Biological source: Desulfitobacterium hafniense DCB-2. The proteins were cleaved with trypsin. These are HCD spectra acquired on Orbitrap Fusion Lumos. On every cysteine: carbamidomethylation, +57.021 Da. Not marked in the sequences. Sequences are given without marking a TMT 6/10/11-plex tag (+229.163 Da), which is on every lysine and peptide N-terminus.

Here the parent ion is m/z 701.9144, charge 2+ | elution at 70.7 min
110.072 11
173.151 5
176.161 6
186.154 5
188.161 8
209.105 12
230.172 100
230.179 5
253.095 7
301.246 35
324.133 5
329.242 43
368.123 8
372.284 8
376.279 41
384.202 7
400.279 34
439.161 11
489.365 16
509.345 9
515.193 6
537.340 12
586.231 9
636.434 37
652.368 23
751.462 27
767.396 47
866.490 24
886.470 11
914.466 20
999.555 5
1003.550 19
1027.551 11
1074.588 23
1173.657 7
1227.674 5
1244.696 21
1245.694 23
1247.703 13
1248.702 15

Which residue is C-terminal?
Lysine, symbol K.

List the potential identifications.
VAHDDFIK
Match confidence: 0.99
Next best: none

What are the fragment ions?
{"y1": 376.279, "y2": 489.365, "y3": 636.434, "y4": 751.462, "y5": 866.490, "y6": 1003.550, "y7": 1074.588, "b1": 329.242, "b2": 400.279, "b3": 537.340, "b4": 652.368, "b5": 767.396, "b5++": 384.202, "b6": 914.466, "b7": 1027.551, "a1": 301.246, "a2": 372.284, "a3": 509.345, "a6": 886.470, "a7": 999.555, "internal-AH": 209.105, "internal-HD": 253.095, "internal-AHD": 324.133, "internal-HDD": 368.123, "internal-AHDD": 439.161, "internal-HDDF": 515.193, "imm H": 110.072, "intact tag": 230.172}

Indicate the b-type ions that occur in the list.
b1, b2, b3, b4, b5, b6 and b7.